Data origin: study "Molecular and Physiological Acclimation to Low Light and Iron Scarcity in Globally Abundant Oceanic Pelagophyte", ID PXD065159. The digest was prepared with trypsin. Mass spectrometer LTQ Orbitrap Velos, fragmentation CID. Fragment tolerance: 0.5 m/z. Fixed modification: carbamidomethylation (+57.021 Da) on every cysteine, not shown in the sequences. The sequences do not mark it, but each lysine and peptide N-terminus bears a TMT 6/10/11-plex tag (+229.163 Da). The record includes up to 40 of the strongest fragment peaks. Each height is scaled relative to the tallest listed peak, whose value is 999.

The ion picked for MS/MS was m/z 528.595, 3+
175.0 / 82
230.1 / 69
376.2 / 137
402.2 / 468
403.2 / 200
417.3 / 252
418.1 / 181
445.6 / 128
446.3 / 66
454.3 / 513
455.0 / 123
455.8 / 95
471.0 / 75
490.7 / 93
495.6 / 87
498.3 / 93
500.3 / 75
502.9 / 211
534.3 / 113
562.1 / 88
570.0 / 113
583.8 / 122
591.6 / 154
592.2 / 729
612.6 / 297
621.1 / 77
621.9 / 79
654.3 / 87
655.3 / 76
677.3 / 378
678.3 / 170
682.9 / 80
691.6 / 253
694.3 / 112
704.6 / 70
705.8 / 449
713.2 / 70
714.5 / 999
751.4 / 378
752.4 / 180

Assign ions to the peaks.
175.0 -> y1 +R; 654.3 -> y5; 751.4 -> y6 +P; 376.2 -> y6^2+; 454.3 -> y7^2+ +R; 592.2 -> y9^2+ +CD; 402.2 -> b2 +GD; 562.1 -> b3 +C; 677.3 -> b4 +D; 417.3 -> b5^2+ +R; 583.8 -> b8^2+ +PHV; 612.6 -> b9^2+ +G; 705.8 -> b10^2+ +W; 500.3 -> y4-17; 502.9 -> y8-18^2+; 534.3 -> b7^2+ or a3; 678.3 -> b4 iso1; 752.4 -> y6 iso1

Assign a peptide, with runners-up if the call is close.
GDCDRPHVGWR (confidence 99%)

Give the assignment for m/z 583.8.
The ion b8^2+ gives the peak at m/z 583.8; it corresponds to the first 8 residues (GDCDRPHV), charge 2+.